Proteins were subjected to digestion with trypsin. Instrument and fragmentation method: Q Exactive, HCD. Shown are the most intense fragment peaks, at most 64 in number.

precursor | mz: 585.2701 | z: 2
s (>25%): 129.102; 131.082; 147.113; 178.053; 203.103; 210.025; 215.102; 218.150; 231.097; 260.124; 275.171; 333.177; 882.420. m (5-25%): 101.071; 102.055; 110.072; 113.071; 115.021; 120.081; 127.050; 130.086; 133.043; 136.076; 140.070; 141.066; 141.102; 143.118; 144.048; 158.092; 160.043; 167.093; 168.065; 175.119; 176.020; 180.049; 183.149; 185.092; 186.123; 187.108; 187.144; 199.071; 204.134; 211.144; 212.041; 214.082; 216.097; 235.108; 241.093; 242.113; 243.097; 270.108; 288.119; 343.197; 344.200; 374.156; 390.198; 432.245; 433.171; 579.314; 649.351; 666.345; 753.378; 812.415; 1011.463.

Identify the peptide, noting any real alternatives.
[+57.0215]-TEESSFVDAK
Reliability: probable, 85%

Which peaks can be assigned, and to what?
y1 +K at 147.113 | y2 +A at 218.150 | y3 +D at 333.177 | y4 +V at 432.245 | y5 +F at 579.314 | y6 +S at 666.345 | y7 +S at 753.378 | y8 +E at 882.420 | y9 +E at 1011.463 | b2 +[+57.0215]-TE at 288.119 | y1-18 at 129.102 | y1-17 at 130.086 | b2-18 at 270.108 | a1 at 131.082 | a2 at 260.124 | imm(E) at 102.055 | imm(F) at 120.081

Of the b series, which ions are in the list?
b2.